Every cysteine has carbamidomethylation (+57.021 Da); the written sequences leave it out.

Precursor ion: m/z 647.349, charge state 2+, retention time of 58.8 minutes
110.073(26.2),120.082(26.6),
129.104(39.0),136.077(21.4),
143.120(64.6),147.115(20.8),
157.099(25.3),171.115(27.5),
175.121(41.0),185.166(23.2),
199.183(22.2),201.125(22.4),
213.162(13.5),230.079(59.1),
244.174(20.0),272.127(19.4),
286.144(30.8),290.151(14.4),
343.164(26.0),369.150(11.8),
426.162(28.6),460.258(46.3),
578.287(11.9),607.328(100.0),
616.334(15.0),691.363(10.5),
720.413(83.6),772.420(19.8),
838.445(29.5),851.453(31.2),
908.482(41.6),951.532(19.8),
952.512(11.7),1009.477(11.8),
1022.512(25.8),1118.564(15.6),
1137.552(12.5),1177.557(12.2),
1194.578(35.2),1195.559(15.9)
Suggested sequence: DNIIFLSDQTK, firm, 99%
Chemical formula: C57H92N14O20
Theoretical neutral mass: 1292.6612 Da
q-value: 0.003
Source protein: Single-stranded DNA-binding protein, mitochondrial (SSBP1, Q04837)
Location: 135-145
Order not shown by the fragments: D1-N2, S7-T10
Fragment assignments: 230.08 b2+, 129.10 y1-H2O+, 838.45 y7+, 120.08 immonium F, 343.16 b3+, 147.12 y1+, 951.53 y8+, 578.29 y5+, 691.36 y6+

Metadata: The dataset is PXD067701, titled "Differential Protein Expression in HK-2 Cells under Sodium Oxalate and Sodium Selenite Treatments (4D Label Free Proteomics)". Organism: Homo sapiens. The sample: strain: HK-2; material: cells; treatment: sodium oxalate. Peptides were generated by digestion with trypsin. For these measurements the instrument was Q Exactive and fragmentation was done by HCD.